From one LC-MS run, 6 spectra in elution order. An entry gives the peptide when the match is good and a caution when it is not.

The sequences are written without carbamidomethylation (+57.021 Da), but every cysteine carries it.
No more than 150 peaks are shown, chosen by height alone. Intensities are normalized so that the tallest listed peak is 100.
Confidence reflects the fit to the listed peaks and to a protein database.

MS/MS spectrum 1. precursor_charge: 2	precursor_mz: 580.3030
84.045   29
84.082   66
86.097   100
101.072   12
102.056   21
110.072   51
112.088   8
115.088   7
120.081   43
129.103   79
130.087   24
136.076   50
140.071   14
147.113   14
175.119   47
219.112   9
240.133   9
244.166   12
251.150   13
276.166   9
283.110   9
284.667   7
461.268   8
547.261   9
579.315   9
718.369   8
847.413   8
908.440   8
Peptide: no confident match

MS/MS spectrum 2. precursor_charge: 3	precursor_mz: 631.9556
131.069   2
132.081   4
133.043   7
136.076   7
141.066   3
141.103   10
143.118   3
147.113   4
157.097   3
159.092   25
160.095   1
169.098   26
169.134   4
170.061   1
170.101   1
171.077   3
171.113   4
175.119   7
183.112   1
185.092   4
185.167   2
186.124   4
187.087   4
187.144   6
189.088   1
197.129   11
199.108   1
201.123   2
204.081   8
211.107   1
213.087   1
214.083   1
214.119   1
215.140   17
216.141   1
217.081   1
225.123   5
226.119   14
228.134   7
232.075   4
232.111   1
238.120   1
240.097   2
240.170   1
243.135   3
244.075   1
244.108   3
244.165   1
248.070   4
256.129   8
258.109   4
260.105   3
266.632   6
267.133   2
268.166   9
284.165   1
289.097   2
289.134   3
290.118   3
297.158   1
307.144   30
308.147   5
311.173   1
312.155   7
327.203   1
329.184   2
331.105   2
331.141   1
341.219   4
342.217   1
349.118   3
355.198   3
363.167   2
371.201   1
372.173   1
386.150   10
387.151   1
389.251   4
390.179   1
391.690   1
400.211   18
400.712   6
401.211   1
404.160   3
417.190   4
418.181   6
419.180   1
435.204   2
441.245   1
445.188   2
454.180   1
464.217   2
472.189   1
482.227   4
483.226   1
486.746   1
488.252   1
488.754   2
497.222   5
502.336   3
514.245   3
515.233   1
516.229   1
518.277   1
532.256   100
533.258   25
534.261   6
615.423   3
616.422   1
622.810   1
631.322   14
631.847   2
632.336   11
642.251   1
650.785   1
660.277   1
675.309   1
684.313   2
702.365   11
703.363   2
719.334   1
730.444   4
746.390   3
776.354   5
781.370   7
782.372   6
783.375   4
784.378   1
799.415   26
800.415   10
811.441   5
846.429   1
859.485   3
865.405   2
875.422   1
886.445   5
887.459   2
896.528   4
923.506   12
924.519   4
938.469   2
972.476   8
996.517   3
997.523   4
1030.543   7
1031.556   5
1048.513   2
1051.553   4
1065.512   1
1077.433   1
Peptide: unassigned
Some peaks fit a peptide that may have been co-isolated: QRELQVGIPVTDEAGQR (3+), giving 175.12 y1, 675.31 y6, 776.35 y7, 811.44 b7, 875.42 y8, 972.48 y9

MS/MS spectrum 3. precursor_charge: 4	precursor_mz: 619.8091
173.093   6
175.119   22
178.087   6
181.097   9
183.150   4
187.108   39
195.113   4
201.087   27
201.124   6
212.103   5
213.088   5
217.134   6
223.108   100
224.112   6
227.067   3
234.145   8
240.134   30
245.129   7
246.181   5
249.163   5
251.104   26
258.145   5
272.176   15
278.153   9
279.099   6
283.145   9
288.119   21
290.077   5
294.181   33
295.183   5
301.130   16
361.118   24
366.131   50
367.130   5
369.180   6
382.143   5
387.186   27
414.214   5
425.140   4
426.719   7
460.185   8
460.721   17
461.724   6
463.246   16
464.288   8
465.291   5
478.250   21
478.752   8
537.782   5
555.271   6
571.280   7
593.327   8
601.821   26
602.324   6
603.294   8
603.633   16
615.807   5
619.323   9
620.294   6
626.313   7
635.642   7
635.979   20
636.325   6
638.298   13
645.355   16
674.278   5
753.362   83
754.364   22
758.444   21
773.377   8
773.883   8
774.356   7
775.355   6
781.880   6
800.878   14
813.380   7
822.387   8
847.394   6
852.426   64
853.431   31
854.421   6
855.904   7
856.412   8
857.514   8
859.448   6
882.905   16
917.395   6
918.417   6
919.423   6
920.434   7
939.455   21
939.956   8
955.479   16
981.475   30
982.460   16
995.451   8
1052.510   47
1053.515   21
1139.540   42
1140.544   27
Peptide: unknown

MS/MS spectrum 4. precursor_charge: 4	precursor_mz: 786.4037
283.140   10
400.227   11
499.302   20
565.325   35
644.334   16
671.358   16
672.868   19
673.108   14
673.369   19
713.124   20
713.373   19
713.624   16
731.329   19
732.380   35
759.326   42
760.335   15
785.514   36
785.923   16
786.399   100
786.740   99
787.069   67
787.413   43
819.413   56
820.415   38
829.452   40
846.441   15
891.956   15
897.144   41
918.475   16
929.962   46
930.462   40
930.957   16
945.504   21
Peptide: none found

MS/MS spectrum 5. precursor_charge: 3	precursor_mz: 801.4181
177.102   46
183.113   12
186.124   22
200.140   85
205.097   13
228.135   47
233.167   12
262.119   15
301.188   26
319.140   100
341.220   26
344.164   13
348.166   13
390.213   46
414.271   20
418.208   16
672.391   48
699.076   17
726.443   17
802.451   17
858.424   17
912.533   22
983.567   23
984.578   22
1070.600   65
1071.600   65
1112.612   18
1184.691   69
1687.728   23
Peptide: NLLAGGFGGMCLVFVGHPLDTVK 0.60 / none of these 0.40
Explained peaks: 672.39 y6, 1112.61 y10, 228.14 b2, 341.22 b3, 200.14 a2, 262.12 int. GGF, 319.14 int. GGFG

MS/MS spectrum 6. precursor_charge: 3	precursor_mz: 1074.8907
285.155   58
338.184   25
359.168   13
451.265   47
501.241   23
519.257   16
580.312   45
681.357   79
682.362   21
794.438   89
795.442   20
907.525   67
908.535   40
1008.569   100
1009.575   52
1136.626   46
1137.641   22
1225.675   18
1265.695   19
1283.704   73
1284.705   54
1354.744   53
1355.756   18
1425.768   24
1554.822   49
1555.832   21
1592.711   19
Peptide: unknown

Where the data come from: The sample was taken from Mus musculus. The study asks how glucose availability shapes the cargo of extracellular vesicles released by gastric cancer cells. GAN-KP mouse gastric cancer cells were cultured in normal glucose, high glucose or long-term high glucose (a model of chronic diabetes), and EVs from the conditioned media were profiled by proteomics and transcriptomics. Recorded for this sample: strain: GAN-KP gastric cancer cells; material: extracellular vesicles from conditioned medium. Protease for the digest: trypsin. Acquisition instrument: Q Exactive.